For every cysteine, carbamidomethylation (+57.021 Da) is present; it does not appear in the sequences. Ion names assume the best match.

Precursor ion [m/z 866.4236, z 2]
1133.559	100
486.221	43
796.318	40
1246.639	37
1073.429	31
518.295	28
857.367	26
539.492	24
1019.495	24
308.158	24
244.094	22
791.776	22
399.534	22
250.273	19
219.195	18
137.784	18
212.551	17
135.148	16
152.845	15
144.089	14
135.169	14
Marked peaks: y5 = 518.295; y10 = 1019.495; y11 = 1133.559; y12 = 1246.639; b4 = 486.221; internal DQ = 244.094
Peptide candidates:
1. LDQELNGEESVAAQTK (prob. 90%)
Molecular formula: C71H118N20O30; Calculated monoisotopic mass: 1730.8323 Da; Intensity explained: 44%; Cleavages seen: 4 of 15; Protein match: Probable peptide chain release factor C12orf65, mitochondrial isoform X1 (LOC113491754, A0A7E5V8W7); Protein positions: 94-109; Organism: Trichoplusia ni

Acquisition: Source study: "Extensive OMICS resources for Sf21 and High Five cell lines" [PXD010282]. The study's record names Spodoptera frugiperda and Trichoplusia ni. Conditions of this sample: strain: High Five; material: cells; extract: tryptic peptides, high pH reversed-phase prefractionated; method: MaxQuant Andromeda peak list, HCD FTMS. Digested with trypsin. Where isotope peaks gave a fragment's charge, it was converted to its singly charged m/z.